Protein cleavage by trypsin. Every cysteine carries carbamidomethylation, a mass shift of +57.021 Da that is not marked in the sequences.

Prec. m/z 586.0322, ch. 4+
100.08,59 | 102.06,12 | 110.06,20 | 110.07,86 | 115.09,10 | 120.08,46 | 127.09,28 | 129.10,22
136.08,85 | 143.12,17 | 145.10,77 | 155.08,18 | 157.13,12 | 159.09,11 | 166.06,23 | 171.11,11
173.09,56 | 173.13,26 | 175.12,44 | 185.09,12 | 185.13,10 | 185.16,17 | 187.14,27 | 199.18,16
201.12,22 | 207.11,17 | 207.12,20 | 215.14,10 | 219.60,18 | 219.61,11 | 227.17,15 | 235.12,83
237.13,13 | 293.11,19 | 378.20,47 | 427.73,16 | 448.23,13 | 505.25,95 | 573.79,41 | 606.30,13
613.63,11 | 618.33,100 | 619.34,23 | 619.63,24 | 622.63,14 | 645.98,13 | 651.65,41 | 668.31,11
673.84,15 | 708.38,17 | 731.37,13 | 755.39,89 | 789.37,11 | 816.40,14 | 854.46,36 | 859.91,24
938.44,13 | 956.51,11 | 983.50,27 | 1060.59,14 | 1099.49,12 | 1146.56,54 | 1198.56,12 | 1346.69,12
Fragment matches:
  175.12 y1+
  448.23 y3+
  505.25 y4+
  618.33 y5+
  755.39 y6+
  378.20 y6++
  854.46 y7+
  427.73 y7++
  983.50 y8+
  1146.56 y9+
  573.79 y9++
  1346.69 y11+
  673.84 y11++
  816.40 y14++
  859.91 y15++
  651.65 y17+++
  173.09 b2+
  155.08 b2-H2O+
  938.44 b18-H2O++
  145.10 a2+
  143.12 int IG-CO
  171.11 int IG
  173.13 int SI-CO
  201.12 int SI
  207.12 int PH-CO
  235.12 int PH
  237.13 int VH
  293.11 int YE
  102.06 imm E
  110.07 imm H
  136.08 imm Y
  159.09 imm W
Peptide: ATTDPHSGPMSIYEVHIGSWR
Confidence: 99%
Modified residues: none | Chemical formula: C103H153N29O32S | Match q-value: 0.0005 | Measured neutral mass: 2340.100 Da | Residues the ladder does not order: A1-T2, T3-D4, P5-H6, G8-M10, S11-I12, S19-W20